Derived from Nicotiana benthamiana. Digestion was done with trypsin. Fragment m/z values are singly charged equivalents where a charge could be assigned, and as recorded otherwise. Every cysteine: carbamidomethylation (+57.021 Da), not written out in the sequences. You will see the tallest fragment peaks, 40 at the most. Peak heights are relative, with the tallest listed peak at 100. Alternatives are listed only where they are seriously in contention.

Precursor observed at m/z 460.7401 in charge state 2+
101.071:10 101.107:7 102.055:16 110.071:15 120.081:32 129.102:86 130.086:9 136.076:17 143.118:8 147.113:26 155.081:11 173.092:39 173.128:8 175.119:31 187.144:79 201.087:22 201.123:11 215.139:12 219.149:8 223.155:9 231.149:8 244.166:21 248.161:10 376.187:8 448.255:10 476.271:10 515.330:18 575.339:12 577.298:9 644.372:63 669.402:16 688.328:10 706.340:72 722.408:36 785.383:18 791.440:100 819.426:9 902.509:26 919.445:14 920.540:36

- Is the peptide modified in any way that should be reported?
  No, there is none to report.

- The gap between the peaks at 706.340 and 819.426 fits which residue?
  Taking the difference yields 113.086, in agreement with leucine or isoleucine (L/I), residue mass 113.084.

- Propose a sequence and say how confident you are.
  TIEEFGPK
Posterior probability: 99%
Alternative assignments: none close

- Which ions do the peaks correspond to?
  {"y1-H2O": 129.102, "a2": 187.144, "y6": 706.340, "imm. F": 120.081, "y1": 147.113, "y2": 244.166, "imm. E": 102.055, "b2": 215.139, "y6-H2O": 688.328, "y4": 448.255, "y1-NH3": 130.086, "y7": 819.426, "y5": 577.298, "imm. K": 101.107}

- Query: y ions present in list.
  y1, y2, y4, y5, y6 and y7.

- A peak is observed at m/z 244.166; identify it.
  At m/z 244.166: y2, corresponding to the last 2 residues (PK), charge 1+.

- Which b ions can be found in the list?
  b2.

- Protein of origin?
  Uncharacterized protein LOC104232662 (LOC104232662, A0A1U7XCP1, Nicotiana sylvestris), residues 82 to 89 (other genes whose proteins hold it: 2).